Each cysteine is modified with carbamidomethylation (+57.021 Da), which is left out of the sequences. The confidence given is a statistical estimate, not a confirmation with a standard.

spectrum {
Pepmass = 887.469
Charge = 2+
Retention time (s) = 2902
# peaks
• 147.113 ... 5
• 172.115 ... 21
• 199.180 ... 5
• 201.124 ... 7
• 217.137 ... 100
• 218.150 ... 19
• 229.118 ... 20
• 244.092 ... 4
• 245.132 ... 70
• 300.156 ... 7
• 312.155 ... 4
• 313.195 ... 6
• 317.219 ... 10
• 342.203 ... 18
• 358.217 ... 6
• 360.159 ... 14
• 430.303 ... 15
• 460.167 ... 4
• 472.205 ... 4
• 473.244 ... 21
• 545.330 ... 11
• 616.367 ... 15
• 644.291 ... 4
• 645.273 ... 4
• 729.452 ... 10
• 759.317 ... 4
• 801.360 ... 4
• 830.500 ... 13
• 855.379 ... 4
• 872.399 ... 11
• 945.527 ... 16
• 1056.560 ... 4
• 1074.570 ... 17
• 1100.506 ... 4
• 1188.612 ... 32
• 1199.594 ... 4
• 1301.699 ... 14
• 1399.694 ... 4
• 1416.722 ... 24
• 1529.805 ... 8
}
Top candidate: MLIDLNEDTLADLVAK
Reliability: confident
Formula: C77H132N18O27S; Explained intensity: 84%; Backbone bonds with an ion: 14 of 15; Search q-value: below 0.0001; Protein: Thioredoxin domain protein (Fjoh_2116, A5FI27); Protein positions: 1-16; Organism: Flavobacterium johnsoniae; Precursor neutral mass: 1772.923 Da; Order not fixed by the main ion series: M1-L2
Marked peaks: 217.137 [a2], 245.132 [b2], 1188.612 [y11], 1416.722 [y13], 473.244 [b4], 229.118 [internal ID], 218.150 [y2], 342.203 [internal LID], 1074.570 [y10], 945.527 [y9], 616.367 [y6], 430.303 [y4], 1301.699 [y12], 830.500 [y8], 545.330 [y5], 729.452 [y7], 317.219 [y3], 1529.805 [y14], 201.124 [y2-NH3], 300.156 [internal LAD], 358.217 [b3], 147.113 [y1], 460.167 [internal NEDT], 472.205 [internal DLNE], 1056.560 [y10-H2O], 244.092 [internal NE], 1399.694 [y13-NH3]

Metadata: Derived from Flavobacterium johnsoniae UW101. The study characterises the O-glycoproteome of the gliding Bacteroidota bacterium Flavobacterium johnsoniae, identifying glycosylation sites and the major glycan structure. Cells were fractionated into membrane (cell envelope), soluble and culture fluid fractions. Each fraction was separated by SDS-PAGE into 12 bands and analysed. Recorded for this sample: strain: UW101; extract: SDS-PAGE gel bands, trypsin digest. The peptides come from proteins digested with trypsin. Acquisition instrument: Orbitrap Fusion Lumos.